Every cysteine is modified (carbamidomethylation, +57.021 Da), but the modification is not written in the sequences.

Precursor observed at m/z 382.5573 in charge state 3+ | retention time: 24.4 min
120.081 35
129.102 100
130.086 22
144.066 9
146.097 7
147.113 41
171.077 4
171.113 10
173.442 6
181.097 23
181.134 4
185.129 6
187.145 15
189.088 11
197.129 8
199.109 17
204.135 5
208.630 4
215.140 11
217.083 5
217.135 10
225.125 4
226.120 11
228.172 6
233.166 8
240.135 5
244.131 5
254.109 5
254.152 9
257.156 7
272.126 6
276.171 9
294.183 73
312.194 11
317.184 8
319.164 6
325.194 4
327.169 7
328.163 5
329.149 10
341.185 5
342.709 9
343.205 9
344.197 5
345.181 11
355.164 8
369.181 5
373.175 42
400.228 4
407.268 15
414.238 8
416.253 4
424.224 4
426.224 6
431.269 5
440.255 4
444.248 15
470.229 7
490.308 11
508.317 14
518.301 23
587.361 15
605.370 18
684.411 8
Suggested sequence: VKDTPPTLFK
Confidence: secure
Modifications: none
Formula: C54H88N12O15
Share of listed intensity explained: 54%
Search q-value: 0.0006
Protein match: Glucose-1-phosphate adenylyltransferase, GlgD subunit (glgD, D5RDM0)
Residues: 276-285
Taxon: Fusobacterium nucleatum
Residues whose order the peaks leave open: V1-K2, D3-T4
Assignments:
120.081  imm F
129.102  y1-H2O+
130.086  y1-NH3+
147.113  y1+
204.135  y3++
228.172  b2+
276.171  y2-H2O+
294.183  y2+
312.194  int. PTL
327.169  int. KDT-H2O
342.709  y6-H2O++
343.205  y6-NH3++
345.181  int. KDT
407.268  y3+
416.253  a4+
444.248  b4+
490.308  y4-H2O+
508.317  y4+
587.361  y5-H2O+
605.370  y5+
684.411  y6-H2O+

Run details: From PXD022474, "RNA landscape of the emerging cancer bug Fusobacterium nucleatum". The biological source of the sample is Fusobacterium nucleatum subsp. nucleatum ATCC 23726. The digesting enzyme was trypsin. Fragmentation by HCD; spectra measured on Orbitrap Fusion.